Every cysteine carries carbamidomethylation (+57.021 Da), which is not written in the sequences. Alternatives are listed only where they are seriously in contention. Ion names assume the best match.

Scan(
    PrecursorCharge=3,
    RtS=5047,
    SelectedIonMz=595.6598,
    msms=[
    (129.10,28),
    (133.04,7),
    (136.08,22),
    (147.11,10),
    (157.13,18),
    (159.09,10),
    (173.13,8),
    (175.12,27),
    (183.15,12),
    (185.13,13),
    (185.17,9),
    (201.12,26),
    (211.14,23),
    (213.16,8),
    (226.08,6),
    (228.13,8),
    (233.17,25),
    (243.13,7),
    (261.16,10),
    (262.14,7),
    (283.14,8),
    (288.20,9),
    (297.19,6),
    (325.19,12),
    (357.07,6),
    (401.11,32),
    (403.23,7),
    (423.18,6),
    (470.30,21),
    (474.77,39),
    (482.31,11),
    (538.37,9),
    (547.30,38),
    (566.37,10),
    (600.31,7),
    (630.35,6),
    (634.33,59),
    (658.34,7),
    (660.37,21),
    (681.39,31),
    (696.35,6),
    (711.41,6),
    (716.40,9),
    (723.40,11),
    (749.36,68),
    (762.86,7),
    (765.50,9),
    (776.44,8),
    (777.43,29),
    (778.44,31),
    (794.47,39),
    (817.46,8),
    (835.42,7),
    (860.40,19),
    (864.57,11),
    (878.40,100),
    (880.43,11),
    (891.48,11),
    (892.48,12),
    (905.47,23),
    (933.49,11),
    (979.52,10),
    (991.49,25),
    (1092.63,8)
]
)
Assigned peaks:
| m/z | ion |
|---|---|
| 175.12 | y1 +R |
| 288.20 | y2 +L |
| 547.30 | y4 +CV |
| 634.33 | y5 +S |
| 749.36 | y6 +D |
| 878.40 | y7 +E |
| 991.49 | y8 +I |
| 658.34 | y12^2 |
| 470.30 | b4 |
| 681.39 | b7 +PGG |
| 794.47 | b8 +I |
| 860.40 | y7-H2O |
| 201.12 | a2 |
| 183.15 | internal IP-CO |
| 185.17 | internal VL-CO |
| 211.14 | internal IP |
| 213.16 | internal VL |
| 228.13 | internal GGI |
| 243.13 | internal IE |
| 325.19 | internal IPGG |
| 133.04 | imm C(cam) |
Candidates:
- VEKIPGGIIEDSCVLR, probability 99%
Monoisotopic mass: 1783.9502 Da | Mass error: +4.1 ppm | Bond coverage: 9 of 15 | From protein: T-complex protein 1 subunit gamma (Cct3, P80318) | Residues: 201-216 | Protein's organism: Mus musculus | Stretches of unproven order: V1-I4, P5-G7, C13-V14

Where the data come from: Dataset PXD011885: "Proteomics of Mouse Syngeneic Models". The sample was obtained from Mus musculus. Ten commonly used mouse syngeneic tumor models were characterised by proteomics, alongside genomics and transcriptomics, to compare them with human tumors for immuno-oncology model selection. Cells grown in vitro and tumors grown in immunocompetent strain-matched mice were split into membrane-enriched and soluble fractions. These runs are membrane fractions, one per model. Sample conditions: strain: A20; tumor type: B cell lymphoma; extract: membrane-enriched fraction. Proteins were proteolysed with trypsin. Which instrument and fragmentation? Q Exactive and HCD.